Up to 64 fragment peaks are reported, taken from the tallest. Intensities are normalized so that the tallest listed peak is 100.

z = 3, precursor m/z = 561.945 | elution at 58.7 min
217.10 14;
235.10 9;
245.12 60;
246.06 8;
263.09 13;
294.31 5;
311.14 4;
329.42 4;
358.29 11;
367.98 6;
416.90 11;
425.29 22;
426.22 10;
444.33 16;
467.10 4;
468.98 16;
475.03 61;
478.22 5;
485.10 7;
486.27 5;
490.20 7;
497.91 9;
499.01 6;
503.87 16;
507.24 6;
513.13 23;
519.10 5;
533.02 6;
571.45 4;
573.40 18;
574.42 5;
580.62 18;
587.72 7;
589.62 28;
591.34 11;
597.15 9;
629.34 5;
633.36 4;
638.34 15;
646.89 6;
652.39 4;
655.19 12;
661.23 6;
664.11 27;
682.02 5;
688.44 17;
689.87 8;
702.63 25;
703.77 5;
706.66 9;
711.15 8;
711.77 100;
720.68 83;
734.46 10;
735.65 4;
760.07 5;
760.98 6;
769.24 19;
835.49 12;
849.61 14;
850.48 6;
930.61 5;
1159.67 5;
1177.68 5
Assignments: 245.12 = y2+ +PE; 358.29 = y3+ +L; 573.40 = y5+ +SK; 688.44 = y6+ +D; 835.49 = y7+ +F; 533.02 = y9++ +ND; 597.15 = y10++ +K; 711.77 = y12++ +TK; 263.09 = b2+ +FD; 734.46 = b6+; 367.98 = b6++; 849.61 = b7+ +D; 425.29 = b7++; 664.11 = b11++; 720.68 = b12++ +L; 702.63 = y12-H2O++; 235.10 = a2+; 513.13 = y13+++ or b13+++; 769.24 = y13++ or b13++; 574.42 = y5+ isotope; 735.65 = b6+ isotope; 850.48 = b7+ isotope
Best candidate: FDTKKNDFDSKLPE
Confidence in the match: 99%
Lower-ranked matches: nothing close
Modified residues: none
Molecular formula: C75H114N18O26
Calculated mass: 1682.8152 Da
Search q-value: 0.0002
Protein's organism: Schizosaccharomyces pombe
Stretches of unproven order: F1-D2, T3-K4, S10-K11, P13-E14

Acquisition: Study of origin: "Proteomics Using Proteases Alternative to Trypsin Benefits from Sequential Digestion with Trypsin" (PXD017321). Sampled organism(s): Schizosaccharomyces pombe OY26. The sample: strain: oy26; material: whole cell lysate; extract: in-gel digest with GluC. Peptides were generated by digestion with Glu-C. Measured on LTQ Orbitrap Elite (CID). Fragment m/z values are accurate only to about 0.5.